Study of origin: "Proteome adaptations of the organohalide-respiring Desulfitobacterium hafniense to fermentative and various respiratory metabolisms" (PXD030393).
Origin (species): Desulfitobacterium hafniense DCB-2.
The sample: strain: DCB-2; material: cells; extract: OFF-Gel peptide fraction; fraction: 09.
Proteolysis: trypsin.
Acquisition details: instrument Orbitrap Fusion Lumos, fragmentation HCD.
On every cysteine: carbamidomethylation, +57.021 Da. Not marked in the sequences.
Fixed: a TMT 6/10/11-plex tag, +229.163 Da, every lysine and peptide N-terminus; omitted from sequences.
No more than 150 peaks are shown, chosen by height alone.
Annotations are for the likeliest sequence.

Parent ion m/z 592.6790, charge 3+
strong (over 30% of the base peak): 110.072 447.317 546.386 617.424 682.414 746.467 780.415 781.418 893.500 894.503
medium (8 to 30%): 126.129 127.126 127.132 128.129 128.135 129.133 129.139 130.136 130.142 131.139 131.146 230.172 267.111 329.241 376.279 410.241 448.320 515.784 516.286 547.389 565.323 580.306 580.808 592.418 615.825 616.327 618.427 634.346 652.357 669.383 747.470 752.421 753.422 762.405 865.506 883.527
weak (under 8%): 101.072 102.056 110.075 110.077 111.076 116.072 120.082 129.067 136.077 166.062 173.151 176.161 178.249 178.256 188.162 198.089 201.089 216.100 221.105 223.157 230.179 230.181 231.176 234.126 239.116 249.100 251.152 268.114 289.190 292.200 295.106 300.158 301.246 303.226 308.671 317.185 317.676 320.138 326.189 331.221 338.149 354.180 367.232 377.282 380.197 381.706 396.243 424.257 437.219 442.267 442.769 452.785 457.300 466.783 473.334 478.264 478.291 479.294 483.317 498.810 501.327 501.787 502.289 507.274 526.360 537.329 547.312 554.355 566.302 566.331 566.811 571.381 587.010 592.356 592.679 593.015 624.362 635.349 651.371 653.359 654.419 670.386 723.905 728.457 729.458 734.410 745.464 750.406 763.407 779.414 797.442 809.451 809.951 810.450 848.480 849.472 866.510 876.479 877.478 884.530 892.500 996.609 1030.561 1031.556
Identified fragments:
y1	376.279
y2	447.317
y3	546.386
y4	617.424
y5	746.467
y6	883.527
y6^2	442.267
y7	996.609
y7^2	498.810
b1	331.221
b2	478.291
b3	565.323
b4	652.357
b5	780.415
b6	893.500
b7	1030.561
b7^2	515.784
b8^2	580.306
b9^2	615.825
b3-H2O	547.312
b4-H2O	634.346
b5-H2O	762.405
b6-NH3	876.479
b7-NH3^2	507.274
a1	303.226
a3	537.329
a4	624.362
a5	752.421
a6	865.506
precursor^3	592.679
SQ-H2O internal	198.089
Q[Deamidated]A internal	201.089
SQ internal	216.100
LH-CO internal	223.157
HQ[Deamidated]-CO internal	239.116
LH internal	251.152
HQ[Deamidated] internal	267.111
Q[Deamidated]AV internal	300.158
HQ[Deamidated]A internal	338.149
LHQ[Deamidated] internal	380.197
HQ[Deamidated]AV internal	437.219
imm(Q)	101.072
imm(H)	110.072
imm(F)	120.082
tag ion	230.172
reporter ion	126.129
reporter ion	127.126
reporter ion	127.132
reporter ion	128.129
reporter ion	128.135
reporter ion	129.133
reporter ion	129.139
reporter ion	130.136
reporter ion	130.142
reporter ion	131.139
reporter ion	131.146
imm(H) isotope	111.076
tag ion isotope	231.176
HQ[Deamidated] internal isotope	268.114
y1 isotope	377.282
y6^2 isotope	442.769
y2 isotope	448.320
b2 isotope	479.294
b7^2 isotope	516.286
y3 isotope	547.389
b3 isotope	566.331
b8^2 isotope	580.808
b9^2 isotope	616.327
y4 isotope	618.427
b4-H2O isotope	635.349
b4 isotope	653.359
y5 isotope	747.470
a5 isotope	753.422
b5-H2O isotope	763.407
b5 isotope	781.418
a6 isotope	866.510
b6-NH3 isotope	877.478
y6 isotope	884.530
b6 isotope	894.503
b7 isotope	1031.556
Best hit: TFSSQLHQ[Deamidated]AVAK
Chance of being right: 99%
Elemental formula: C74[13C]8H132N18[15N]2O23
Calculated mass: 1774.9983 Da
Precursor error: +9.5 ppm
Bonds covered: 11 of 11
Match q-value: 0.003
Protein match: Hydantoinase/oxoprolinase (Dhaf_2734, B8FWE8)
Organism: Desulfitobacterium hafniense